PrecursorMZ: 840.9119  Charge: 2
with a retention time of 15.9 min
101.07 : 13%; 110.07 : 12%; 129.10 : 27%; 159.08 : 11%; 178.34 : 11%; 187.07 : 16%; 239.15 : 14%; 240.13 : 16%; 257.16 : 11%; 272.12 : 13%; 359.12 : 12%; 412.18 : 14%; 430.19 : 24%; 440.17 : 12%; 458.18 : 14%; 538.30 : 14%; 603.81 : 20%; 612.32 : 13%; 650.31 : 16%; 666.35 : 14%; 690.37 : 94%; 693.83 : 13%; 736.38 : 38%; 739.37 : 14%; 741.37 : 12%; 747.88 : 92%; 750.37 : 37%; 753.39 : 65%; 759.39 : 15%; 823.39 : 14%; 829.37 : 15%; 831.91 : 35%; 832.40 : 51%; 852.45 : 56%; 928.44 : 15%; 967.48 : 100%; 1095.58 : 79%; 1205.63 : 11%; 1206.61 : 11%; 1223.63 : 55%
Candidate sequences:
1. GEN[Deamidated]GVQKDVSQRSIY 99%
Mods: deamidation on N3 | Bond coverage: 13 of 14 | Source protein: Semenogelin-1 (SEMG1, P04279) | Position in protein: 361-375 | Neutral mass: 1679.809 Da | Stretches of unproven order: G1-E2
Ion assignments: Q immonium 101.07, a_2 159.08, b_2 187.07, int. QK 257.16, int. N[Deamidated]GV 272.12, b_4 359.12, a_5 430.19, b_5-H2O 440.17, b_5 458.18, y_4 538.30, y_10-NH3²⁺ 603.81, y_10²⁺ 612.32, b_12²⁺ 650.31, y_5 666.35, y_12²⁺ 690.37, b_13²⁺ 693.83, y_13-NH3²⁺ 739.37, b_14-H2O²⁺ 741.37, y_13²⁺ 747.88, b_14²⁺ 750.37, y_6 753.39, b_8 829.37, prec-H2O²⁺ 831.91, prec-NH3²⁺ 832.40, y_7 852.45, b_9 928.44, y_8 967.48, y_9 1095.58, y_10-H2O 1205.63, y_10-NH3 1206.61, y_10 1223.63

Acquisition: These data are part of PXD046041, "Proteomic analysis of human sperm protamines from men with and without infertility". Species sampled: Homo sapiens. Hypotonic sperm lysis, reduction/alkylation, HCl acid extraction and TCA precipitation of protamines; SDS-PAGE protamine 1/2 bands digested with trypsin, chymotrypsin or elastase; nanoLC C18 30 min gradient, Orbitrap Fusion Lumos data-dependent MS/MS. Sample conditions: material: sperm; extract: acid-extracted protamines, gel bands of protamine 1 and 2. Enzymatic digestion was performed using chymotrypsin. Instrument used: Orbitrap Fusion Lumos.